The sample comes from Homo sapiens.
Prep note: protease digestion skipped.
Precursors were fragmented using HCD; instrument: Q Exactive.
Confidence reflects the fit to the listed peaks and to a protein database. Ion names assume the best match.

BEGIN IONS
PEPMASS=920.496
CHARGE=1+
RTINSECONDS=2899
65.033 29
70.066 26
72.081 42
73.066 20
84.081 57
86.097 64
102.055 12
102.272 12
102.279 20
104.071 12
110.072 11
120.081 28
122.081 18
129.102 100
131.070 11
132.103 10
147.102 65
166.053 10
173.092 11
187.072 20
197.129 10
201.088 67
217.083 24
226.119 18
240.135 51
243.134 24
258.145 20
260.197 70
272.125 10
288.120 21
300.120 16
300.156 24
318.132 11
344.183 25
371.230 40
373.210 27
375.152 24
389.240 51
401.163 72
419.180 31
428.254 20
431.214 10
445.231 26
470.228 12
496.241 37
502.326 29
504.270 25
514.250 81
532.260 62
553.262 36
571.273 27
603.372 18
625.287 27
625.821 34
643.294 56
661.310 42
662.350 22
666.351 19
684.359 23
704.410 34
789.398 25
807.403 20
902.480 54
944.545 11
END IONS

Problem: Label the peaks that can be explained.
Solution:
132.103: y(1) +L
260.197: y(2) +K
389.240: y(3) +E
502.326: y(4) +L
603.372: y(5) +T
704.410: y(6) +T
217.083: b(2) +SE
318.132: b(3) +T
419.180: b(4) +T
532.260: b(5) +L
661.310: b(6) +E
789.398: b(7) +K
371.230: y(3)-H2O
401.163: b(4)-H2O
514.250: b(5)-H2O
643.294: b(6)-H2O
504.270: a(5)
902.480: precursor-H2O
344.183: TLE internal
445.231: ETTL internal
84.081: imm K-NH3
86.097: imm L/I
102.055: imm E

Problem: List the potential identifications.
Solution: SETTLEKL - 98%

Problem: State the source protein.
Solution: Centrosomal protein of 55 kDa (CEP55, Q53EZ4), residues 23 to 30.

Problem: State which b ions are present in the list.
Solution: b2, b3, b4, b5, b6 and b7.

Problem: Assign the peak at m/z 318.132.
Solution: Ion b(3) is the peak at m/z 318.132: the first 3 residues (SET), charge 1+.

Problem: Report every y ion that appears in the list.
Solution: y1, y2, y3, y4, y5 and y6.